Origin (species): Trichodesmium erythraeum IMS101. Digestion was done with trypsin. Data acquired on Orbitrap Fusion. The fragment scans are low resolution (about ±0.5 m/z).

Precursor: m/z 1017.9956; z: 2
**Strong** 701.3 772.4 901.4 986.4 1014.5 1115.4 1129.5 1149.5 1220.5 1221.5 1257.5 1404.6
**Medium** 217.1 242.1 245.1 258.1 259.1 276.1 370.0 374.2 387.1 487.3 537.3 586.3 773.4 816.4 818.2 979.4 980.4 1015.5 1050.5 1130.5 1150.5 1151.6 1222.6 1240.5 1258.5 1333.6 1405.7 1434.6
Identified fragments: 374.2 -> y(3), 487.3 -> y(4), 586.3 -> y(5), 772.4 -> y(7), 901.4 -> y(8), 1014.5 -> y(9), 1129.5 -> y(10), 1257.5 -> y(11), 1404.6 -> y(12), 245.1 -> b(2), 217.1 -> a(2), 773.4 -> y(7) M+1, 1015.5 -> y(9) M+1, 1130.5 -> y(10) M+1, 1258.5 -> y(11) M+1, 1405.7 -> y(12) M+1
Best match: MIQEEFQDLEGEVLQAR
Confidence: firm, 99%
Modified residues: none | Formula: C87H139N23O31S | Precursor error: +1.9 ppm | Cleavages seen: 10 of 16 | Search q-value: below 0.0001 | Taxon: Trichodesmium erythraeum | Measured neutral mass: 2033.977 Da | Stretches of unproven order: M1-I2, Q3-E5, G11-E12, Q15-R17